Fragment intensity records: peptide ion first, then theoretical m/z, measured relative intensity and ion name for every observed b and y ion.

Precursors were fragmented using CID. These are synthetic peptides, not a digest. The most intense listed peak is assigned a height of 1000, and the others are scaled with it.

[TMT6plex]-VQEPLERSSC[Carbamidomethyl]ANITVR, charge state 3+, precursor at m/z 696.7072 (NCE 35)
274.187 : 20 y2,
301.685 : 60 y5++,
329.239 : 100 b1,
375.235 : 40 y3,
457.297 : 100 b2,
488.319 : 30 y4,
504.251 : 20 y9++,
541.314 : 100 b7++,
582.301 : 290 y10++,
584.830 : 80 b8++,
586.340 : 500 b3,
602.362 : 70 y5,
628.346 : 60 b9++,
646.822 : 80 y11++,
673.399 : 170 y6,
683.393 : 40 b4,
708.361 : 80 b10++,
743.880 : 160 b11++,
751.891 : 1000 y13++,
796.477 : 70 b5,
800.901 : 310 b12++,
816.412 : 70 y14++,
833.430 : 90 y7,
857.443 : 170 b13++,
880.441 : 260 y15++,
907.967 : 160 b14++,
920.462 : 110 y8,
925.519 : 120 b6,
957.501 : 240 b15++,
1007.494 : 120 y9,
1163.595 : 10 y10

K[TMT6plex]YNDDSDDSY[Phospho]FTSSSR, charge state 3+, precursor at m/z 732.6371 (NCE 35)
262.151 : 90 y2,
318.189 : 30 b3++,
349.183 : 310 y3,
375.703 : 40 b4++,
433.216 : 100 b5++,
436.215 : 530 y4,
464.184 : 30 y7++,
476.732 : 70 b6++,
507.700 : 100 y8++,
521.328 : 160 b2,
534.246 : 290 b7++,
537.263 : 440 y5,
565.214 : 200 y9++,
591.759 : 290 b8++,
622.727 : 190 y10++,
635.371 : 460 b3,
666.243 : 310 y11++,
684.331 : 1000 y6,
723.756 : 280 y12++,
750.398 : 140 b4,
756.790 : 500 b10++,
781.270 : 80 y13++,
830.324 : 430 b11++,
838.291 : 80 y14++,
865.425 : 180 b5,
880.848 : 610 b12++,
919.823 : 40 y15++,
924.364 : 250 b13++,
927.361 : 280 y7,
952.457 : 160 b6,
967.880 : 60 b14++,
1011.396 : 100 b15++,
1014.393 : 190 y8,
1067.484 : 130 b7,
1129.420 : 150 y9,
1182.511 : 90 b8,
1244.447 : 50 y10,
1269.543 : 20 b9,
1331.479 : 20 y11

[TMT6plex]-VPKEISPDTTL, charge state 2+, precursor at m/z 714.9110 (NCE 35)
233.150 : 10 y2,
334.197 : 20 y3,
398.760 : 20 b5++,
442.276 : 30 b6++,
449.224 : 20 y4,
490.803 : 20 b7++,
502.269 : 50 y9++,
546.277 : 570 y5,
548.316 : 190 b8++,
550.795 : 10 y10++,
554.386 : 80 b3,
598.840 : 100 b9++,
633.309 : 350 y6,
649.364 : 340 b10++,
683.429 : 300 b4,
746.393 : 30 y7,
796.513 : 580 b5,
875.436 : 30 y8,
883.545 : 1000 b6,
980.598 : 10 b7,
1095.625 : 70 b8,
1196.672 : 40 b9

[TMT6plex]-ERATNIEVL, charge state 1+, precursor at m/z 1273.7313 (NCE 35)
473.297 : 90 y4,
515.314 : 70 b2,
586.351 : 20 b3,
587.340 : 10 y5,
687.399 : 20 b4,
688.388 : 10 y6,
759.425 : 30 y7,
801.442 : 120 b5,
914.526 : 90 b6,
915.526 : 530 y8,
1043.568 : 1000 b7,
1142.637 : 290 b8

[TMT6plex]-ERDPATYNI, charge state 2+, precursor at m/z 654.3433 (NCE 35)
246.145 : 20 y2,
359.213 : 20 b1,
399.719 : 30 b5++,
409.208 : 20 y3,
450.243 : 30 b6++,
510.256 : 30 y4,
515.314 : 30 b2,
531.775 : 80 b7++,
581.293 : 20 y5,
588.796 : 1000 b8++,
630.341 : 510 b3,
678.346 : 250 y6,
798.431 : 40 b5,
899.478 : 30 b6,
949.474 : 20 y8,
1062.542 : 50 b7,
1176.585 : 10 b8

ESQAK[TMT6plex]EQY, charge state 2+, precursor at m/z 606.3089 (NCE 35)
182.081 : 40 y1,
217.082 : 10 b2,
310.140 : 150 y2,
345.140 : 50 b3,
387.221 : 40 b5++,
398.724 : 190 y4++,
416.178 : 70 b4,
434.242 : 130 y5++,
439.182 : 150 y3,
451.743 : 270 b6++,
498.272 : 420 y6++,
515.772 : 1000 b7++,
773.435 : 310 b5,
796.440 : 180 y4,
867.477 : 190 y5,
902.478 : 250 b6,
995.536 : 20 y6,
1030.537 : 60 b7

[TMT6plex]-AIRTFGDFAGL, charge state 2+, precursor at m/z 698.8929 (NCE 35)
301.207 : 20 b1,
414.291 : 10 b2,
438.269 : 10 b6++,
495.782 : 1000 b7++,
522.256 : 10 y5,
569.316 : 160 b8++,
570.393 : 30 b3,
604.835 : 210 b9++,
633.346 : 200 b10++,
818.509 : 10 b5,
983.495 : 20 y9,
990.557 : 70 b7,
1096.579 : 30 y10,
1137.625 : 30 b8,
1208.662 : 30 b9,
1265.684 : 10 b10

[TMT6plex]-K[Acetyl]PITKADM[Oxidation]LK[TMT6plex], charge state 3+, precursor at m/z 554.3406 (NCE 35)
188.642 : 10 y1++,
305.710 : 10 b3++,
318.701 : 40 y3++,
356.234 : 90 b4++,
376.276 : 860 y1,
400.276 : 190 b1,
411.733 : 150 y5++,
420.281 : 170 b5++,
455.800 : 330 b6++,
475.781 : 80 y6++,
489.360 : 530 y2,
497.328 : 80 b2,
513.313 : 1000 b7++,
526.305 : 310 y7++,
582.847 : 30 y8++,
586.831 : 100 b8++,
610.413 : 190 b3,
631.373 : 140 y9++,
636.395 : 350 y3,
643.373 : 200 b9++,
711.460 : 250 b4,
751.422 : 450 y4,
822.459 : 210 y5,
839.555 : 130 b5,
910.592 : 60 b6,
950.554 : 20 y6,
1025.619 : 30 b7

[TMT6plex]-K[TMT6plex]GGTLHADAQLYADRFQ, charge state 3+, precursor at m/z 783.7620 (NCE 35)
283.140 : 26 y4++,
294.145 : 39 y2,
322.728 : 26 b2++,
351.239 : 52 b3++,
400.190 : 26 y6++,
401.763 : 91 b4++,
450.246 : 130 y3,
458.305 : 26 b5++,
520.762 : 26 y8++,
526.834 : 260 b6++,
556.280 : 26 y9++,
562.353 : 169 b7++,
565.273 : 91 y4,
587.428 : 143 b1,
613.794 : 65 y10++,
619.867 : 1000 b8++,
636.310 : 221 y5,
644.450 : 169 b2,
649.312 : 143 y11++,
655.385 : 364 b9++,
701.471 : 364 b3,
717.842 : 169 y12++,
719.414 : 727 b10++,
774.384 : 558 y13++,
775.956 : 325 b11++,
799.373 : 286 y6,
802.519 : 169 b4,
824.908 : 52 y14++,
853.418 : 52 y15++,
857.488 : 91 b12++,
893.007 : 143 b13++,
912.457 : 208 y7,
915.603 : 195 b5,
950.520 : 208 b14++,
1028.571 : 39 b15++,
1040.516 : 156 y8,
1052.662 : 130 b6,
1102.105 : 442 b16++,
1111.553 : 260 y9,
1123.699 : 26 b7,
1226.580 : 156 y10,
1238.726 : 13 b8,
1297.617 : 117 y11,
1434.676 : 26 y12

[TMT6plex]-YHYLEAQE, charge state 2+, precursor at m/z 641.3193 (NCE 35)
276.119 : 80 y2,
347.156 : 100 y3,
393.234 : 40 b1,
403.724 : 50 b4++,
445.206 : 20 y7++,
468.245 : 370 b5++,
476.199 : 70 y4,
503.763 : 520 b6++,
530.292 : 220 b2,
567.793 : 1000 b7++,
589.283 : 120 y5,
693.356 : 160 b3,
752.346 : 60 y6,
806.440 : 250 b4,
889.405 : 20 y7,
935.482 : 300 b5,
1006.520 : 360 b6,
1134.578 : 20 b7

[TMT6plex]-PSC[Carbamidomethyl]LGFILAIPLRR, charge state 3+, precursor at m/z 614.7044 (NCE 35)
175.119 : 60 y1,
271.182 : 200 y4++,
327.223 : 70 b1,
331.220 : 20 y2,
363.243 : 50 y6++,
414.255 : 30 b2,
419.785 : 110 y7++,
444.304 : 50 y3,
476.327 : 80 y8++,
541.357 : 1000 y4,
549.861 : 120 y9++,
574.286 : 130 b3,
578.372 : 90 y10++,
634.914 : 50 y11++,
654.441 : 160 y5,
687.370 : 80 b4,
714.929 : 70 y12++,
725.478 : 260 y6,
744.391 : 540 b5,
758.445 : 80 y13++,
834.497 : 880 b13++,
838.562 : 150 y7,
891.460 : 840 b6,
951.646 : 30 y8,
1004.544 : 490 b7,
1117.628 : 70 b8,
1188.665 : 140 b9,
1301.749 : 80 b10

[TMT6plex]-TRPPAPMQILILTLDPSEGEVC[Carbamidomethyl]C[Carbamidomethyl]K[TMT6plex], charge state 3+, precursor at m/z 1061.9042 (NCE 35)
376.276 : 100 y1,
462.728 : 10 y5++,
487.319 : 20 b2,
490.781 : 10 b7++,
536.306 : 20 y2,
555.760 : 20 y7++,
611.352 : 20 b9++,
647.802 : 130 y9++,
667.894 : 160 b10++,
696.337 : 70 y3,
705.316 : 30 y10++,
724.436 : 200 b11++,
780.979 : 190 b12++,
795.405 : 50 y4,
812.381 : 30 y12++,
831.502 : 130 b13++,
849.514 : 30 b6,
868.923 : 30 y13++,
888.044 : 60 b14++,
924.448 : 50 y5,
925.466 : 90 y14++,
945.558 : 1000 b15++,
980.555 : 300 b7,
981.469 : 80 y6,
982.008 : 80 y15++,
994.084 : 90 b16++,
1037.600 : 50 b17++,
1038.550 : 30 y16++,
1102.122 : 20 b18++,
1108.614 : 10 b8,
1110.512 : 30 y7,
1130.632 : 40 b19++,
1195.154 : 30 b20++,
1197.544 : 20 y8,
1221.698 : 30 b9,
1244.688 : 50 b21++,
1294.597 : 400 y9,
1334.782 : 40 b10,
1349.197 : 20 y22++,
1404.718 : 20 b23++,
1409.624 : 140 y10,
1447.866 : 30 b11,
1522.708 : 30 y11,
1623.756 : 30 y12,
1736.840 : 20 y13,
1890.108 : 30 b15

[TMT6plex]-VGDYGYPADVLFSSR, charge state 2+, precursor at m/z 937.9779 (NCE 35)
329.239 : 90 b1,
349.183 : 20 y3,
386.260 : 70 b2,
447.738 : 70 y8++,
496.251 : 50 y4,
501.287 : 860 b3,
577.796 : 20 y10++,
606.306 : 20 y11++,
609.336 : 70 y5,
664.350 : 100 b4,
687.838 : 20 y12++,
708.404 : 1000 y6,
721.372 : 170 b5,
745.352 : 80 y13++,
773.862 : 30 y14++,
823.431 : 80 y7,
884.435 : 580 b6,
894.468 : 110 y8,
981.488 : 20 b7,
991.521 : 450 y9,
1052.525 : 50 b8,
1154.584 : 60 y10,
1167.552 : 730 b9,
1211.605 : 190 y11,
1266.620 : 120 b10,
1374.669 : 960 y12,
1379.704 : 70 b11,
1489.696 : 50 y13,
1526.773 : 60 b12,
1546.717 : 200 y14,
1613.805 : 20 b13,
1700.837 : 70 b14

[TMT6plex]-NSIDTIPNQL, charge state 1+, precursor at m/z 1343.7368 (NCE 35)
431.245 : 30 b2,
471.256 : 10 y4,
544.329 : 60 b3,
659.356 : 530 b4,
760.404 : 530 b5,
873.488 : 1000 b6,
970.541 : 10 b7,
1084.584 : 50 b8,
1212.642 : 160 b9